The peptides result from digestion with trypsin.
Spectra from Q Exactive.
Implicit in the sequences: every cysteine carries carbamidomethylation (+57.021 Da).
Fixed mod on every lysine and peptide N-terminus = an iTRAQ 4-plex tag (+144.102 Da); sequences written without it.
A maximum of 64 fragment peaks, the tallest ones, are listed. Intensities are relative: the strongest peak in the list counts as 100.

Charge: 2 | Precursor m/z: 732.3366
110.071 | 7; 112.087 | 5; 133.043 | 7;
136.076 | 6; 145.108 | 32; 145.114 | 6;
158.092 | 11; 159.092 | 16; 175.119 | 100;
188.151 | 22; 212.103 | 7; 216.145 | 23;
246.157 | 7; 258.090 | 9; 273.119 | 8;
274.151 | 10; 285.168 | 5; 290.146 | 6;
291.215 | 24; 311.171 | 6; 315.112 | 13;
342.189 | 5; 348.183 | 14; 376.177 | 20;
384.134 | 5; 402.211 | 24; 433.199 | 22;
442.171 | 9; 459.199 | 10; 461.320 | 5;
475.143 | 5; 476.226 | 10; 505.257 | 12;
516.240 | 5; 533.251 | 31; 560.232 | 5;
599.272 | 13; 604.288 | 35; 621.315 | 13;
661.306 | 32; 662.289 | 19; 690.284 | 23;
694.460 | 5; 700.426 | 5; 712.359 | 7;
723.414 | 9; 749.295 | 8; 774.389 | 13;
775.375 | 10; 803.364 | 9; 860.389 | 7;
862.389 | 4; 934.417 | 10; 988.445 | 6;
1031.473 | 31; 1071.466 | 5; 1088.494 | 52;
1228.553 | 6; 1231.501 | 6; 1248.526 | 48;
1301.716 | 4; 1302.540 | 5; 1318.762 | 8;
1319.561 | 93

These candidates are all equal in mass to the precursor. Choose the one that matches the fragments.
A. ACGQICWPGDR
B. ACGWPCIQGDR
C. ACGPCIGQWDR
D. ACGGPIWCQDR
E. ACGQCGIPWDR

C: ACGPCIGQWDR. b and y ions matched to peaks: 9 for A, 9 for B, 18 for C, 9 for D and 11 for E.

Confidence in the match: 99%
Identified fragments:
immonium R-NH3	112.087
immonium C(cam)	133.043
tag ion	145.108
y1-NH3+	158.092
immonium W	159.092
y1+	175.119
a1+	188.151
b1+	216.145
PC internal	258.090
y2-NH3+	273.119
y2+	290.146
CGP internal	315.112
a2+	348.183
b2+	376.177
b3+	433.199
y3-NH3+	459.199
CGPC internal	475.143
y3+	476.226
y8++	516.240
y4+	604.288
y5+	661.306
a5+	662.289
b5+	690.284
y6+	774.389
a6+	775.375
b6+	803.364
b7+	860.389
y7+	934.417
b8+	988.445
y8+	1031.473
y9-NH3+	1071.466
y9+	1088.494
y10-NH3+	1231.501
y10+	1248.526